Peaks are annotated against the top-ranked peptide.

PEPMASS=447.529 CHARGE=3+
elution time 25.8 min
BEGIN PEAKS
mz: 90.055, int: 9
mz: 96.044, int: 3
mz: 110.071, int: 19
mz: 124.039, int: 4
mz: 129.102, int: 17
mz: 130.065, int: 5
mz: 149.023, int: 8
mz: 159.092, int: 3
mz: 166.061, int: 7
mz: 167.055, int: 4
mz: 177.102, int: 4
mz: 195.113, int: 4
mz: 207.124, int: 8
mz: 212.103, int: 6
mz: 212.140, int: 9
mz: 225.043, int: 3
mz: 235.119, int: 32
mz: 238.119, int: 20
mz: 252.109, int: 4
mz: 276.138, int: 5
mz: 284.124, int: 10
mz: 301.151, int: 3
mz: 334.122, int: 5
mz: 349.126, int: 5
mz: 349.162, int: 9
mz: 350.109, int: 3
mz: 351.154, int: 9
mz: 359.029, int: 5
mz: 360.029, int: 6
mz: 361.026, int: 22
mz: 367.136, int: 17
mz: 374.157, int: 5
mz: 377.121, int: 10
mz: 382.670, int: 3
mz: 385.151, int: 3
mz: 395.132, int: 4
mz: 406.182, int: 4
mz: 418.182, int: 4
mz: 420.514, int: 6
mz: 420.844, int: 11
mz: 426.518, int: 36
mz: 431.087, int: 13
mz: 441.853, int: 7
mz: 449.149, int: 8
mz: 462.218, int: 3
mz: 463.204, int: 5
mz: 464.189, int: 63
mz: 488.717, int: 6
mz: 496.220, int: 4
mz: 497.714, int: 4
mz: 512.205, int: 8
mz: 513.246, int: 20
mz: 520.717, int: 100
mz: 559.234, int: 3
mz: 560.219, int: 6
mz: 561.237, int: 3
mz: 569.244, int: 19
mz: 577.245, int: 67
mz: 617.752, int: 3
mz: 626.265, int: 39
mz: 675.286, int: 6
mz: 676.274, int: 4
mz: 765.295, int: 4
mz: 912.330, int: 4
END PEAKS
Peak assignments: 90.055 y1 +A, 301.151 y3 +PN, 382.670 y7++, 276.138 b2 +KM(+15.99), 462.218 b3 +W, 577.245 b4 +D, 406.182 b6++ +PH, 463.204 b7++ +N, 520.717 b8++ +D, 569.244 b9++ +P, 626.265 b10++ +N, 284.124 y3-NH3, 374.157 y7-NH3++, 212.140 b2-CH4SO, 513.246 b4-CH4SO, 559.234 b4-H2O, 560.219 b4-NH3, 617.752 b10-NH3++, 441.853 precursor-NH3+++, 207.124 int(PH-CO), 212.103 int(PN), 235.119 int(PH), 252.109 int(HN), 334.122 int(M(+15.99)W), 349.162 int(PHN), 367.136 int(HND), 449.149 int(M(+15.99)WD), 464.189 int(DPHN), 675.286 int(PHNDPN), 110.071 imm. H, 159.092 imm. W
Proposed peptide: KM(+15.99)WDPHNDPNA
Confidence in the match: almost certain
Molecular formula: C57H81N17O19S | Matched intensity: 66% | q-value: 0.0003 | Residues whose order the peaks leave open: K1-M2, P5-H6

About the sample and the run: In terms of species, the sample is from Homo sapiens. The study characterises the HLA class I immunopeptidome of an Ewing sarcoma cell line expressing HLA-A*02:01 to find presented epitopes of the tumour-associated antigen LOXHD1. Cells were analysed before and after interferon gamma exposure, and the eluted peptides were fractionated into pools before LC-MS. Recorded for this sample: run type: fraction series; strain: SK-N-MC expressing HLA-A*02:01; material: cells; health: Ewing sarcoma; treatment: interferon gamma; dose: 100 IU/mL; time: 24 h; extract: HLA class I peptides (bb7.2 immunoprecipitation); fraction: 2. The samples were not digested with a protease. Recorded with HCD fragmentation (instrument: Orbitrap Fusion).